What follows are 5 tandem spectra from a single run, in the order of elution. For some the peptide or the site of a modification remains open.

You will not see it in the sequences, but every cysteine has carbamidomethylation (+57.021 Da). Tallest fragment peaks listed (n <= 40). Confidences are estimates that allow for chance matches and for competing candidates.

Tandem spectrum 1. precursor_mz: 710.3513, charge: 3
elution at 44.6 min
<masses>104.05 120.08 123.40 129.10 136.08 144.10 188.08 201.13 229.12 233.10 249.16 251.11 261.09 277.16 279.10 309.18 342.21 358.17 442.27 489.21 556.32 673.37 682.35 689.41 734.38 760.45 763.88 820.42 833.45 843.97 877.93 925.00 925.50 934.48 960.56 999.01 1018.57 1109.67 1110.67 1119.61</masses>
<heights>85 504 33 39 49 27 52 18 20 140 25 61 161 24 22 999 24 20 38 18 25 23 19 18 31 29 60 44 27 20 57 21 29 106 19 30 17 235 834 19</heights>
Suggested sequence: MELDLYDETGKVTTEQQK as its M+1 isotope (secure)
Peaks accounted for: 104.05 -> M immonium, 129.10 -> y1-18, 136.08 -> Y immonium, 233.10 -> a2, 261.09 -> b2, 342.21 -> int LDL, 358.17 -> int ELD, 489.21 -> b4, 682.35 -> y12^2, 734.38 -> y6, 763.88 -> y13^2, 820.42 -> y14^2, 833.45 -> y7, 877.93 -> y15^2, 934.48 -> y16^2, 999.01 -> y17^2, 1018.57 -> y9, 1119.61 -> y10

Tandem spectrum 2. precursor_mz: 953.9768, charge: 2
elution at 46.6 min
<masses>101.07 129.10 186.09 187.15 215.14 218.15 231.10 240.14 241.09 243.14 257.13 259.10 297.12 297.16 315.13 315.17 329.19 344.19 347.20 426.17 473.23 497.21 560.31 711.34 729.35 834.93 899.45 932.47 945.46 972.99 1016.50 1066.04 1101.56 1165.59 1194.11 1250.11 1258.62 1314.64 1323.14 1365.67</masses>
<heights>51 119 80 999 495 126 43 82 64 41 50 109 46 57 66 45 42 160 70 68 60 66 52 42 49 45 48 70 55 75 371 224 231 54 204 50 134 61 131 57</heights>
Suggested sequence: no confident match

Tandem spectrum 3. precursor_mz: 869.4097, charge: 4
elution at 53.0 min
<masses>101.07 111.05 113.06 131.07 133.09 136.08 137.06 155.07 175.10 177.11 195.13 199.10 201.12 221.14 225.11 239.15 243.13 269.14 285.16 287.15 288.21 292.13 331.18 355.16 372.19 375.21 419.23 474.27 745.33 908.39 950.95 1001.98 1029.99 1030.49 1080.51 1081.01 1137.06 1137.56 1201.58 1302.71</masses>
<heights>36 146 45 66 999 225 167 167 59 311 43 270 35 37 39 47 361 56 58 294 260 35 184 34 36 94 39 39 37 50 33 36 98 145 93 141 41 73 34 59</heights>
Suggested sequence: QGVSPEM(+15.99)YYQLTGTTEEDLHKQMEADADIR as its M+3 isotope (uncertain); or QGVSPEM(+15.99)YYQ(+0.98)LTGTTEEDLHKQMEADADIR as its M+2 isotope (outside chance)
Peaks accounted for for the first candidate: 101.07 -> a1, 136.08 -> Y immonium, 285.16 -> b3, 288.21 -> y2, 355.16 -> b4-17, 372.19 -> b4, 474.27 -> y4, 745.33 -> b7, 908.39 -> b8, 950.95 -> y16^2, 1029.99 -> y18^2, 1030.49 -> y18^2+i, 1080.51 -> y19^2, 1081.01 -> y19^2+i, 1137.06 -> y20^2, 1137.56 -> y20^2+i

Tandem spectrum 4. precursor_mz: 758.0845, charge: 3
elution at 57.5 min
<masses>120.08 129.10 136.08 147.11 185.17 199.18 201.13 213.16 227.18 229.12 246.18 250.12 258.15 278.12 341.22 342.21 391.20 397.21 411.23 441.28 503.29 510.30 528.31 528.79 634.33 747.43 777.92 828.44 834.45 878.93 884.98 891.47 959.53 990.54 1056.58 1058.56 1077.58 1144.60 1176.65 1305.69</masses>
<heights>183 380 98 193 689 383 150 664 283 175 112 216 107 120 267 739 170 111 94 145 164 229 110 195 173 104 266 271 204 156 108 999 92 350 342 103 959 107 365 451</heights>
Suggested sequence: LLNYITPDVVHVM(+15.99)MN(+0.98)GIVVK (uncertain); or LLNYITPDVVHVMM(+15.99)N(+0.98)GIVVK (outside chance)
Peaks accounted for for the first candidate: 129.10 -> y1-18, 136.08 -> Y immonium, 147.11 -> y1, 199.18 -> a2, 227.18 -> b2, 246.18 -> y2, 341.22 -> b3, 777.92 -> y14^2, 828.44 -> y15^2, 884.98 -> y16^2, 1144.60 -> y10

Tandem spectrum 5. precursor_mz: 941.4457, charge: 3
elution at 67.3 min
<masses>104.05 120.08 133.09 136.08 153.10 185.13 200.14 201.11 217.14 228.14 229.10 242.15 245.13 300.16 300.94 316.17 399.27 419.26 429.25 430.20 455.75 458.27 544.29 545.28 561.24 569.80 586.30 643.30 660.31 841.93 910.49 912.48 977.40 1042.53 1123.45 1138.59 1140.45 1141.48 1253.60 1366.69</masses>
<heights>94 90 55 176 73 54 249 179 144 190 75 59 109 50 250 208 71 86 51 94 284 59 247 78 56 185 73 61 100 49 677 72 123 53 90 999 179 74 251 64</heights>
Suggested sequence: NLSDMVDSDYPFAIDPMPNLYFTR as its M+1 isotope (probable)
Peaks accounted for: 104.05 -> M immonium, 120.08 -> F immonium, 136.08 -> Y immonium, 185.13 -> int AI, 200.14 -> a2, 201.11 -> int PM-28, 217.14 -> int PF-28, 228.14 -> b2, 229.10 -> int PM, 245.13 -> int PF, 300.16 -> int AID, 316.17 -> int PFA, 429.25 -> int PFAI, 430.20 -> b4, 455.75 -> y7^2, 544.29 -> int PFAID, 561.24 -> b5, 569.80 -> y9^2, 586.30 -> y4, 660.31 -> b6, 910.49 -> y7, 977.40 -> b9, 1123.45 -> b10-17, 1138.59 -> y9, 1140.45 -> b10, 1253.60 -> y10, 1366.69 -> y11

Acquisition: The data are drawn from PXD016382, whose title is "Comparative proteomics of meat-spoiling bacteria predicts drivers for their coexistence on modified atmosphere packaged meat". Sample conditions: material: bacterial cells; medium: meat simulation medium; time: exponential growth phase. Digestion enzyme: trypsin. How were the spectra acquired? On Q Exactive HF-X, using HCD.